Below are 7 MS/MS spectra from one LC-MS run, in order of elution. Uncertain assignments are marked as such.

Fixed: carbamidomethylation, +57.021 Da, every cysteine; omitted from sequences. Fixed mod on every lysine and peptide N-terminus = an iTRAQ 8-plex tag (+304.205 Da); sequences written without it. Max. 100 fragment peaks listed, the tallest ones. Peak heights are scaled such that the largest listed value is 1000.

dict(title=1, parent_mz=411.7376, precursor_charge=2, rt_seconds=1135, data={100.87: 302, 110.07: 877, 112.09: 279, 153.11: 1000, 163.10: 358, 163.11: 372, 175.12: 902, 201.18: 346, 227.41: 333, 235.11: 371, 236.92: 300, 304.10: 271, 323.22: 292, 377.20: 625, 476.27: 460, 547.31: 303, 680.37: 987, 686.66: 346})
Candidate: no reliable match
Neutral mass: 821.461 Da

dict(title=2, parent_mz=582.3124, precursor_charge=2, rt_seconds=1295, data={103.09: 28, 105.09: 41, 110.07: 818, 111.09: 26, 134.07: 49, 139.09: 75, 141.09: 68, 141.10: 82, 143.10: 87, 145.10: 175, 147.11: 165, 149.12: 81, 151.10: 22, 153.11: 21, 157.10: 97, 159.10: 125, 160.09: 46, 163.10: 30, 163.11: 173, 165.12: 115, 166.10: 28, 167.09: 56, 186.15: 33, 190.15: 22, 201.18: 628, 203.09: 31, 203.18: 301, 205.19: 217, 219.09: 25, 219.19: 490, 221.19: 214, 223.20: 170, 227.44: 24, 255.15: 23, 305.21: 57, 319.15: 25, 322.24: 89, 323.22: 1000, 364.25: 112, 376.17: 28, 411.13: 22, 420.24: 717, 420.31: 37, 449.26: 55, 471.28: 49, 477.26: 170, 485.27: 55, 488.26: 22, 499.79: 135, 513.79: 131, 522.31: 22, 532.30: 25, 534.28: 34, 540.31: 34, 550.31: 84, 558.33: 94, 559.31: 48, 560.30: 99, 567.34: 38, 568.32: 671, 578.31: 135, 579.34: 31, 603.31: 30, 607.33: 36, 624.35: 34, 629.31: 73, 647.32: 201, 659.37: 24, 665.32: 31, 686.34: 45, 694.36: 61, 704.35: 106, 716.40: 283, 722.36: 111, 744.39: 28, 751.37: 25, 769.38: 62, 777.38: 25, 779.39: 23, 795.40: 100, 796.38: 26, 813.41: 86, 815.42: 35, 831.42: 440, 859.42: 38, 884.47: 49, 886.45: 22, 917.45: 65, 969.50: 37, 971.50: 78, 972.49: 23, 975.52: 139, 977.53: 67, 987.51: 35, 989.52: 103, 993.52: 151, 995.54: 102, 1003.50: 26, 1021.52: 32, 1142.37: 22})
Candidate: no confident match
Neutral mass: 1162.610 Da

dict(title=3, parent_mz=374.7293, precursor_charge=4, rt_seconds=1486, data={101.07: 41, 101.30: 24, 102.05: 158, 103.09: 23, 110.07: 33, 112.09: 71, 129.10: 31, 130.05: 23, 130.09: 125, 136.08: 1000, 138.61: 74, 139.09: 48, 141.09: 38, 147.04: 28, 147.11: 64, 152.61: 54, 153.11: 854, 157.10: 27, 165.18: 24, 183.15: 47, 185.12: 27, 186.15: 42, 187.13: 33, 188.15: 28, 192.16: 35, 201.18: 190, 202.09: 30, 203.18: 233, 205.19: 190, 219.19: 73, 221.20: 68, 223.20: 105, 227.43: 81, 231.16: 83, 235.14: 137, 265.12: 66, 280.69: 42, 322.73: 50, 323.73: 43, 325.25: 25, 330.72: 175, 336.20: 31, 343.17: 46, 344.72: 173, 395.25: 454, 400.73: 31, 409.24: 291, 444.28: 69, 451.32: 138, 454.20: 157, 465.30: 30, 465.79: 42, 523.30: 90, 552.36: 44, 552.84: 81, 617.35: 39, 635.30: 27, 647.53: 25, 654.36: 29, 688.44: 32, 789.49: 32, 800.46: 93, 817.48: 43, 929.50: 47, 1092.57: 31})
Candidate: RVQELDK, 90%
Explained intensity: 21%
Bond coverage: 6 of 6
Neutral mass: 1494.888 Da
Residues whose order the peaks leave open: none
Annotation: 101.07 Imm-Q; 102.05 Imm-E; 112.09 Imm-R-NH3; 231.16 b1++; 280.69 b2++; 344.72 b3++; 400.73 b4-NH3++; 409.24 b4++; 451.32 y1; 465.79 b5++; 523.30 b6++; 688.44 b3; 789.49 a4; 800.46 b4-NH3; 817.48 b4

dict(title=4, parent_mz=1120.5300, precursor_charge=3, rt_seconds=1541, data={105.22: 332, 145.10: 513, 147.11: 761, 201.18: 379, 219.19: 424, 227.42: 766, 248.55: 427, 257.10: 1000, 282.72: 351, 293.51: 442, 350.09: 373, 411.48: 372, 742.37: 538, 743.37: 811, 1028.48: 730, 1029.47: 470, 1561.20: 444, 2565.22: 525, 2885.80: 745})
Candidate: no reliable match
Neutral mass: 3358.568 Da

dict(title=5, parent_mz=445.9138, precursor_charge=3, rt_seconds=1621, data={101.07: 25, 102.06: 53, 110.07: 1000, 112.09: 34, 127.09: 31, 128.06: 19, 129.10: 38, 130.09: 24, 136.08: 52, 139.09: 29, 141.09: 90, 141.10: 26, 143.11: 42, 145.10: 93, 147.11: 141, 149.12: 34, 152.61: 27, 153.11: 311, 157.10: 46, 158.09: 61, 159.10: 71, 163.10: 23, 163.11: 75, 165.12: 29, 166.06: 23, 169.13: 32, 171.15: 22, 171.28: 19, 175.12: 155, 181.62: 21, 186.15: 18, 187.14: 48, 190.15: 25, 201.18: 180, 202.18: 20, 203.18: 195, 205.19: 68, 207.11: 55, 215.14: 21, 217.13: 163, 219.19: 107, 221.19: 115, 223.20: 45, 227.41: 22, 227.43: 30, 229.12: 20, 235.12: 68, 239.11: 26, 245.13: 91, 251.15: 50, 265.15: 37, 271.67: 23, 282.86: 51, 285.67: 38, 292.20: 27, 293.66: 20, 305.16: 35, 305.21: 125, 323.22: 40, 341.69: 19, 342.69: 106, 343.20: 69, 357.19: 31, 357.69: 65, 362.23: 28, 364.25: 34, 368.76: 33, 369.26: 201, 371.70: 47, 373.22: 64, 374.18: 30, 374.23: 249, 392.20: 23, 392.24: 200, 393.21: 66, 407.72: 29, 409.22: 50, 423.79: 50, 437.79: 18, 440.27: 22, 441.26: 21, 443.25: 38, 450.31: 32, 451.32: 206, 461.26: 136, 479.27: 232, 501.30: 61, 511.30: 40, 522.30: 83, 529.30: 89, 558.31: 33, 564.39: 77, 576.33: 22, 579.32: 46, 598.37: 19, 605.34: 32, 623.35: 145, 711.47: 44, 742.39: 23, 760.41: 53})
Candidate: SSPHTISFR, 95%
Explained intensity: 34%
Bond coverage: 7 of 8
Neutral mass: 1334.720 Da
Residues whose order the peaks leave open: S7-F8
Annotation: 110.07 Imm-H; 112.09 Imm-R-NH3; 158.09 y1-NH3; 175.12 y1; 305.16 y2-NH3; 357.19 b4++; 364.25 a1; 371.70 y6-H2O++; 392.20 y3-NH3; 392.24 b1; 407.72 b5++; 409.22 y3; 461.26 b2-H2O; 479.27 b2; 522.30 y4; 558.31 b3-H2O; 576.33 b3; 605.34 y5-H2O; 623.35 y5; 742.39 y6-H2O; 760.41 y6

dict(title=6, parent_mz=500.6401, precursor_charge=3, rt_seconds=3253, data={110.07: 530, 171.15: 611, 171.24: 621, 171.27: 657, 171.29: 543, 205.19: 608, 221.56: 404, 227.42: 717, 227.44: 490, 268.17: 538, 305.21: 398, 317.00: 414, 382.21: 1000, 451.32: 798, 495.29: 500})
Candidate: unassigned
Neutral mass: 1498.898 Da

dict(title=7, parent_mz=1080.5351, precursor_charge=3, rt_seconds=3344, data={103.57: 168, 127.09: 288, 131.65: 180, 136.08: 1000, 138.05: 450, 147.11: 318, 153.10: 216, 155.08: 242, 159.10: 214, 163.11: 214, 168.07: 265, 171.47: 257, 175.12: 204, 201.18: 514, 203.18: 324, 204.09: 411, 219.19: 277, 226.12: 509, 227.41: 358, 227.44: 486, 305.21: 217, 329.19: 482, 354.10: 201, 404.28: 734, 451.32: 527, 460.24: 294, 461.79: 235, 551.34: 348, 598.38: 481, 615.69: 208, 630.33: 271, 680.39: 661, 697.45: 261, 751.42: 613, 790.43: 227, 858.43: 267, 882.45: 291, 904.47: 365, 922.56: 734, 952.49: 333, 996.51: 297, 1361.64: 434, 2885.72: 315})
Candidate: unassigned
Neutral mass: 3238.583 Da

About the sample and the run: The sample was prepared from Capra hircus. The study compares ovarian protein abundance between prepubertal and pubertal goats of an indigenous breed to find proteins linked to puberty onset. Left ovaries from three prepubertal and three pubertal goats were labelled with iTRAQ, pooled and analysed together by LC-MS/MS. Sample conditions: strain: Anhui white goat; material: ovary; itraq mix: prepubertal and pubertal ovaries. The enzyme used for digestion was trypsin. Acquired on Q Exactive HF.